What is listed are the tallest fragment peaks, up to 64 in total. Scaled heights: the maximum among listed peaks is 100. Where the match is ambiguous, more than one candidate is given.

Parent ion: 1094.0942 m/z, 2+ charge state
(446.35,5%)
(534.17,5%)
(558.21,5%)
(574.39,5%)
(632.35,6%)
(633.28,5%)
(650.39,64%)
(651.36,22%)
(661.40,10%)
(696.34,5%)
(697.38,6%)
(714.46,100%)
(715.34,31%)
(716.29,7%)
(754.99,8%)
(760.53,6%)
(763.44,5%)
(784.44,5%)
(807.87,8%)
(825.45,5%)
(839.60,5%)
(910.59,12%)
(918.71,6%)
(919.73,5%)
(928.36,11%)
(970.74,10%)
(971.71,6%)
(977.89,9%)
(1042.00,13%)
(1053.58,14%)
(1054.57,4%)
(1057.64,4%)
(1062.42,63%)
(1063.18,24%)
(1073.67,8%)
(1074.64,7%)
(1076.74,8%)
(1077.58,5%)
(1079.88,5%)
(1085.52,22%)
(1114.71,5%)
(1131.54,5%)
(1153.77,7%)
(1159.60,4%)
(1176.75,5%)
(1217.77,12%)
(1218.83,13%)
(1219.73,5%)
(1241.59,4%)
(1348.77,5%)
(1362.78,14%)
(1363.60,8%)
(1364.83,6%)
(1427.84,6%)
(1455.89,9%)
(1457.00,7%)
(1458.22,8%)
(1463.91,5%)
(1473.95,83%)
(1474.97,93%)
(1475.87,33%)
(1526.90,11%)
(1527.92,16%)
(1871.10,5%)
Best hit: RPVM[+15.9949]VDPVYGSPLVSQLVSK
Certainty: very strong
Other possibilities: none found
Intensity explained: 52%
Fragment matches: 446.35 y4 | 574.39 y5 +Q | 661.40 y6 +S | 760.53 y7 +V | 970.74 y9 +PL | 1057.64 y10 +S | 1114.71 y11 +G | 1473.95 y14 +PVY | 714.46 b6 | 910.59 b8 +PV | 1073.67 b9 +Y | 1217.77 b11 +GS | 1427.84 b13 +PL | 1526.90 b14 +V | 928.36 b17^2 +SQL | 977.89 b18^2 +V | 1455.89 y14-H2O | 696.34 b6-H2O | 697.38 b6-NH3 | 754.99 b14-H2O^2 | 1085.52 precursor-H2O^2 | 715.34 b6 13C | 971.71 y9 13C | 1474.97 y14 13C

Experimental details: The material is from Cutibacterium granulosum DSM 20700. enzyme=trypsin. Instrument: Orbitrap Fusion Lumos, CID. The fragment scans are low resolution (about ±0.5 m/z).